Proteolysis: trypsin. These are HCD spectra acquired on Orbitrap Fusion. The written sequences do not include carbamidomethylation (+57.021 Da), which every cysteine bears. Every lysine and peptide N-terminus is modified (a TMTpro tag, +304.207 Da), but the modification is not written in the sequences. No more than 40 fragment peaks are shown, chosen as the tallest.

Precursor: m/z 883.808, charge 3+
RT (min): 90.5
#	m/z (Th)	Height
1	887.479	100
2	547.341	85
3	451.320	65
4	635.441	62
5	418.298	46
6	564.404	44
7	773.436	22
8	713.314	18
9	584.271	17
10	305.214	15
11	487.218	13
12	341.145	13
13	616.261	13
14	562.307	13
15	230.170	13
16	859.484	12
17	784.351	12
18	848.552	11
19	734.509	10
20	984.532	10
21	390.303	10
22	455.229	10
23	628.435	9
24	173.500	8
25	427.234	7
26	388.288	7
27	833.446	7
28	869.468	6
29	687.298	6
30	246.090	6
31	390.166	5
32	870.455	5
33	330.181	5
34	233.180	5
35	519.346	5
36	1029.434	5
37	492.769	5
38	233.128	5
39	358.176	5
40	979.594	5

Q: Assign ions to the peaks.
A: {"internal MN": 246.09, "cleaved tag": 305.21, "internal PEN": 341.15, "internal PPY": 358.18, "internal PYE": 390.17, "a(1)": 390.30, "b(1)": 418.30, "y(1)": 451.32, "internal PPPY": 455.23, "internal PPYE": 487.22, "a(2)": 519.35, "b(2)": 547.34, "y(2)": 564.40, "internal PPPYE": 584.27, "internal PPYEE": 616.26, "y(3)": 635.44, "internal PPYEEA": 687.30, "internal PPPYEE": 713.31, "y(4)": 734.51, "b(4)": 773.44, "y(12)++": 833.45, "y(5)": 848.55, "a(5)": 859.48, "b(5)-H2O": 869.47, "b(5)-NH3": 870.46, "b(5)": 887.48, "y(6)": 979.59, "b(6)": 984.53}

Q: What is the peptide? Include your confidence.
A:
* LEPENPPPYEEAMNVALK (99%)

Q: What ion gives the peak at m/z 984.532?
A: m/z 984.532 corresponds to b(6), i.e. the first 6 residues (LEPENP), charge 1+.

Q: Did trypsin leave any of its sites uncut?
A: No missed sites.

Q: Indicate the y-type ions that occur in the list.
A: y1, y2, y3, y4, y5, y6 and y12.

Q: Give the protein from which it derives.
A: Reticulon-4 (Rtn4, Q9JK11), residues 629 to 646.